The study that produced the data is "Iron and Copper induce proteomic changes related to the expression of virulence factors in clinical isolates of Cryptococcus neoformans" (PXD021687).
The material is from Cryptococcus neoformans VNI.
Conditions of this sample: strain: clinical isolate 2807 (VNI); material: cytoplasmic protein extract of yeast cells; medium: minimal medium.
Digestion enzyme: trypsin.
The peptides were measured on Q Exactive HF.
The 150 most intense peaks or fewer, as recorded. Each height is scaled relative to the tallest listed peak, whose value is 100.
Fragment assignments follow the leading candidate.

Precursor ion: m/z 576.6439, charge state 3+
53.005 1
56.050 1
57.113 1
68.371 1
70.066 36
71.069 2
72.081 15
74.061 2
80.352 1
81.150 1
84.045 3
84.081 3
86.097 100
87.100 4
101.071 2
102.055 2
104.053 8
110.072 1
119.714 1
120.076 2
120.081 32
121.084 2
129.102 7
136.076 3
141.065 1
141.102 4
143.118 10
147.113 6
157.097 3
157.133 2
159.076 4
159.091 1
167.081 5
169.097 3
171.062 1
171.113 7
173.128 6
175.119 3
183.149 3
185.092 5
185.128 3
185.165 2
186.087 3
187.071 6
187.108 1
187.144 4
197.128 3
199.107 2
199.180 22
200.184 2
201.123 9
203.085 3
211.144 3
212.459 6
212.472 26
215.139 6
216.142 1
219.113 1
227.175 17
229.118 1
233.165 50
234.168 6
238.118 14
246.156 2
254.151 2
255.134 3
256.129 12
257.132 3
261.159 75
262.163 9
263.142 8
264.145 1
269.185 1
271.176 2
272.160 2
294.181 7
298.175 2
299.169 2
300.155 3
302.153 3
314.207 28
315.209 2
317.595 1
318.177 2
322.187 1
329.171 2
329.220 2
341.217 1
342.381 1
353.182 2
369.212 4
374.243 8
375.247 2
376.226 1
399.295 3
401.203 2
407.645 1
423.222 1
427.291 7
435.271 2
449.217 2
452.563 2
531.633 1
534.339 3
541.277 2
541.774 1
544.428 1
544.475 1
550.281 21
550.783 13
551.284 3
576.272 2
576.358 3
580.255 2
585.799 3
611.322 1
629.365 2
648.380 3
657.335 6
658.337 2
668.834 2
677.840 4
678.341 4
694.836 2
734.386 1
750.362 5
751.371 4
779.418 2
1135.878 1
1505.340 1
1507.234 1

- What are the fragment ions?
  immonium L/I = 86.10, b2 = 261.16, a2 = 233.17, immonium P = 70.07, immonium F = 120.08, internal LL-CO = 199.18, y9 2+ = 550.28, internal LL = 227.18, internal PSA-H2O = 238.12, y9 2+ 13C = 550.78, internal PSA = 256.13, b2 13C = 262.16, b3 = 374.24, internal PT-CO = 171.11, y1-H2O = 129.10, y2 = 294.18, y5 = 657.34, a2 13C = 234.17, y1 = 147.11, internal PS = 185.09, internal PS-H2O = 167.08, y12 2+ 13C = 678.34, internal SA = 159.08, immonium L/I 13C = 87.10, y12 2+ = 677.84, internal LPSA = 369.21, internal AP-CO = 141.10, internal AP = 169.10, internal LP-CO = 183.15, internal LP = 211.14, immonium K-NH3 = 84.08, internal PS-CO = 157.10, y10 2+ = 585.80, internal PSA 13C = 257.13, immonium E-H2O = 84.05, internal PSAPPT = 551.28, y5 13C = 658.34, internal LPS = 298.18, immonium F 13C = 121.08, internal PSAP = 353.18, y12-H2O 2+ = 668.83, y1 2+ = 74.06, immonium P 13C = 71.07, internal LL-CO 13C = 200.18, b6 = 629.37, y9-H2O 2+ = 541.28, immonium E = 102.06, y5 2+ = 329.17, b3 13C = 375.25, internal PT = 199.11, immonium H = 110.07, y13 2+ = 734.39, y3 = 423.22, y9-H2O 2+ 13C = 541.77, internal SA-H2O = 141.07

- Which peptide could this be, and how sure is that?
    FLLPSAPPTFPHEFK - high, 99%